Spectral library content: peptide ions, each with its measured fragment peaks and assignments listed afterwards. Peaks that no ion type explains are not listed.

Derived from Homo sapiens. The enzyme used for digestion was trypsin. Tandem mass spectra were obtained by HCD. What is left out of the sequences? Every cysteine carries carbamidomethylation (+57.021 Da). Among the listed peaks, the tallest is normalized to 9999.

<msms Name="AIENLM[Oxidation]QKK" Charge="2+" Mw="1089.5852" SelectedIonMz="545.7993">
<peak_list>
<pt productMz="129.102" ab="5385" ion="y1-18"/>
<pt productMz="130.086" ab="389" ion="y1-17"/>
<pt productMz="147.113" ab="1064" ion="y1"/>
<pt productMz="157.134" ab="9999" ion="a2"/>
<pt productMz="185.128" ab="2873" ion="b2"/>
<pt productMz="275.206" ab="641" ion="y2"/>
<pt productMz="276.102" ab="787" ion="int. M[Oxidation]Q"/>
<pt productMz="428.214" ab="570" ion="b4"/>
<pt productMz="444.734" ab="1388" ion="y7-18^2"/>
<pt productMz="486.304" ab="870" ion="y4-64"/>
<pt productMz="513.799" ab="2800" ion="prec-64^2"/>
<pt productMz="550.305" ab="783" ion="y4"/>
<pt productMz="713.429" ab="1080" ion="y6-64"/>
<pt productMz="777.429" ab="828" ion="y6"/>
<pt productMz="842.470" ab="2727" ion="y7-64"/>
<pt productMz="906.473" ab="3354" ion="y7"/>
</peak_list>
</msms>
Estimated confidence: 99%

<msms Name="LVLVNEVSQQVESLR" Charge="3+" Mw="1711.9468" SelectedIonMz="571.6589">
<peak_list>
<pt productMz="175.119" ab="2004" ion="y1"/>
<pt productMz="183.113" ab="413" ion="int. SL-18"/>
<pt productMz="185.165" ab="7367" ion="a2"/>
<pt productMz="198.088" ab="384" ion="int. SQ-18"/>
<pt productMz="201.124" ab="427" ion="int. SL"/>
<pt productMz="213.160" ab="5400" ion="b2"/>
<pt productMz="214.119" ab="479" ion="int. VN"/>
<pt productMz="216.098" ab="2032" ion="int. SQ"/>
<pt productMz="226.083" ab="507" ion="int. NE-18"/>
<pt productMz="229.119" ab="458" ion="int. EV"/>
<pt productMz="244.093" ab="1753" ion="int. NE"/>
<pt productMz="257.125" ab="385" ion="int. QQ"/>
<pt productMz="288.203" ab="736" ion="y2"/>
<pt productMz="325.150" ab="405" ion="int. VNE-18"/>
<pt productMz="326.244" ab="2447" ion="b3"/>
<pt productMz="327.203" ab="867" ion="int. LVN"/>
<pt productMz="343.162" ab="2693" ion="int. VNE"/>
<pt productMz="344.159" ab="923" ion="int. SQQ"/>
<pt productMz="375.236" ab="3762" ion="y3"/>
<pt productMz="397.319" ab="732" ion="a4"/>
<pt productMz="421.232" ab="1268" ion="y7-18^2"/>
<pt productMz="425.312" ab="1132" ion="b4"/>
<pt productMz="430.194" ab="413" ion="int. NEVS"/>
<pt productMz="442.229" ab="619" ion="int. VNEV"/>
<pt productMz="456.246" ab="2423" ion="int. LVNE"/>
<pt productMz="486.267" ab="1059" ion="y4-18"/>
<pt productMz="504.279" ab="9999" ion="y4"/>
<pt productMz="539.358" ab="593" ion="b5"/>
<pt productMz="603.347" ab="8407" ion="y5"/>
<pt productMz="640.403" ab="445" ion="a6"/>
<pt productMz="651.372" ab="964" ion="b6-17"/>
<pt productMz="668.400" ab="3049" ion="b6"/>
<pt productMz="713.395" ab="925" ion="y6-18"/>
<pt productMz="714.380" ab="1647" ion="y6-17"/>
<pt productMz="731.405" ab="6054" ion="y6"/>
<pt productMz="750.444" ab="459" ion="b7-17"/>
<pt productMz="767.472" ab="844" ion="b7"/>
<pt productMz="842.438" ab="1229" ion="y7-17"/>
<pt productMz="859.464" ab="1816" ion="y7"/>
<pt productMz="928.487" ab="447" ion="y8-18"/>
<pt productMz="929.473" ab="1874" ion="y8-17"/>
<pt productMz="946.495" ab="6308" ion="y8"/>
<pt productMz="1045.571" ab="1189" ion="y9"/>
<pt productMz="1288.650" ab="707" ion="y11"/>
</peak_list>
</msms>
Estimated confidence: 99%

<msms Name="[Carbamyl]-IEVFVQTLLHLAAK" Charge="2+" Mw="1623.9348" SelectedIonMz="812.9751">
<peak_list>
<pt productMz="101.072" ab="309" ion="imm(Q)"/>
<pt productMz="110.072" ab="256" ion="imm(H)"/>
<pt productMz="120.081" ab="1005" ion="imm(F)"/>
<pt productMz="129.103" ab="3696" ion="a1"/>
<pt productMz="130.086" ab="388" ion="y1-17"/>
<pt productMz="147.113" ab="992" ion="y1"/>
<pt productMz="157.097" ab="5278" ion="b1"/>
<pt productMz="200.140" ab="364" ion="y2-18"/>
<pt productMz="201.123" ab="478" ion="y2-17"/>
<pt productMz="218.150" ab="1224" ion="y2"/>
<pt productMz="219.149" ab="857" ion="int. VF-28"/>
<pt productMz="228.135" ab="357" ion="int. VQ"/>
<pt productMz="229.118" ab="452" ion="int. EV"/>
<pt productMz="247.144" ab="887" ion="int. VF"/>
<pt productMz="251.150" ab="317" ion="int. LH"/>
<pt productMz="286.140" ab="9999" ion="b2"/>
<pt productMz="289.187" ab="1283" ion="y3"/>
<pt productMz="357.213" ab="1020" ion="a3"/>
<pt productMz="358.177" ab="234" ion="int. EVF-18"/>
<pt productMz="376.188" ab="410" ion="int. EVF"/>
<pt productMz="385.208" ab="8642" ion="b3"/>
<pt productMz="393.225" ab="233" ion="int. HLAA"/>
<pt productMz="402.271" ab="1028" ion="y4"/>
<pt productMz="532.277" ab="3205" ion="b4"/>
<pt productMz="539.331" ab="2074" ion="y5"/>
<pt productMz="547.339" ab="464" ion="y10^2"/>
<pt productMz="620.874" ab="818" ion="y11^2"/>
<pt productMz="631.346" ab="749" ion="b5"/>
<pt productMz="652.415" ab="1570" ion="y6"/>
<pt productMz="670.410" ab="470" ion="y12^2"/>
<pt productMz="734.931" ab="617" ion="y13^2"/>
<pt productMz="765.498" ab="935" ion="y7"/>
<pt productMz="842.439" ab="388" ion="b7-18"/>
<pt productMz="866.547" ab="3152" ion="y8"/>
<pt productMz="955.528" ab="348" ion="b8-18"/>
<pt productMz="976.594" ab="615" ion="y9-18"/>
<pt productMz="977.580" ab="1777" ion="y9-17"/>
<pt productMz="994.605" ab="3569" ion="y9"/>
<pt productMz="1075.665" ab="304" ion="y10-18"/>
<pt productMz="1093.673" ab="4052" ion="y10"/>
<pt productMz="1222.733" ab="342" ion="y11-18"/>
<pt productMz="1223.705" ab="450" ion="y11-17"/>
<pt productMz="1240.743" ab="4692" ion="y11"/>
<pt productMz="1339.815" ab="750" ion="y12"/>
<pt productMz="1407.794" ab="288" ion="b12"/>
<pt productMz="1468.848" ab="346" ion="y13"/>
</peak_list>
</msms>
Estimated confidence: 99%